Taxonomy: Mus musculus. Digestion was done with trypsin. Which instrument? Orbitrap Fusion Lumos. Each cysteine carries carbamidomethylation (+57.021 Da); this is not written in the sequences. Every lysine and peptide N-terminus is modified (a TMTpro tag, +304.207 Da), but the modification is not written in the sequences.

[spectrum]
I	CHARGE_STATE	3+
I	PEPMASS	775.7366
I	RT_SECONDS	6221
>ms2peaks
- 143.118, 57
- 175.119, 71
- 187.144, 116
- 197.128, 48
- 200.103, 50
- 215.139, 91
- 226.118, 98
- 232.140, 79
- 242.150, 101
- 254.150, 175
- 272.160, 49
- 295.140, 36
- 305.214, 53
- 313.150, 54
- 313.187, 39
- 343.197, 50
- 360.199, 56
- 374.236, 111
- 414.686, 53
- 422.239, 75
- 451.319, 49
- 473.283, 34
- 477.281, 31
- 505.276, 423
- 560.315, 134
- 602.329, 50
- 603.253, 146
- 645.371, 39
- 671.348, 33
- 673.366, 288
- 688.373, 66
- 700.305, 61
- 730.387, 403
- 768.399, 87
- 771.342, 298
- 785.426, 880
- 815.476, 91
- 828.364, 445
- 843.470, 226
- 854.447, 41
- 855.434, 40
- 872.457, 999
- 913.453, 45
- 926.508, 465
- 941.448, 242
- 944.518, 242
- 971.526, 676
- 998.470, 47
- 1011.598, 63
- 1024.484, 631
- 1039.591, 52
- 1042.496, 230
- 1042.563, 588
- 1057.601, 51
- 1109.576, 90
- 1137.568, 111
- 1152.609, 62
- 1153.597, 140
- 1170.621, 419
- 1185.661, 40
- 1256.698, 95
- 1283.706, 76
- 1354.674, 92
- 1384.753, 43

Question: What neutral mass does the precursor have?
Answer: (m/z − 1.00728) × 3 = 2324.188 Da.

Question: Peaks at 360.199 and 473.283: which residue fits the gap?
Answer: Gap 113.084: leucine or isoleucine (L/I), residue mass 113.084.

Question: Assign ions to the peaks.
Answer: y1 = 175.12; y2 = 232.14; y3 = 360.20; y4 = 473.28; y5 = 560.32; y6 = 688.37; y7 = 785.43; y8 = 872.46; y9 = 971.53; y10 = 1042.56; y11 = 1170.62; y12 = 1283.71; y13 = 1384.75; b2 = 603.25; b3 = 700.31; b4 = 771.34; b5 = 828.36; b6 = 941.45; b7 = 1042.50; b10 = 1354.67; y6-NH3 = 671.35; y7-NH3 = 768.40; y8-H2O = 854.45; y8-NH3 = 855.43; y11-H2O = 1152.61; y11-NH3 = 1153.60; b2-H3PO4 = 505.28; b3-H3PO4 = 602.33; b4-H3PO4 = 673.37; b5-H3PO4 = 730.39; b6-H3PO4 = 843.47; b7-H3PO4 = 944.52; b7-H2O = 1024.48; b8-H3PO4 = 1057.60; b8-H2O = 1137.57; b9-H3PO4 = 1185.66; b10-H3PO4 = 1256.70; a6 = 913.45; internal LT-CO = 187.14; internal LT-H2O = 197.13; internal QA = 200.10; internal LT = 215.14; internal PQ = 226.12; internal LQ = 242.15; internal GLT-H2O = 254.15; internal GLT = 272.16; internal SPQ-H2O = 295.14; internal SPQ = 313.15; internal LQA = 313.19; internal TLQ = 343.20; intact tag = 305.21

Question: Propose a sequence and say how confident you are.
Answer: S[+79.9663]MPAGLTLQAVSPQSLQGR, confident

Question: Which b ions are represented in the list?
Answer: b2, b3, b4, b5, b6, b7 and b10.

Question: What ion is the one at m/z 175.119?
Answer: m/z 175.119, ion y1, the last residue (R), charge 1+.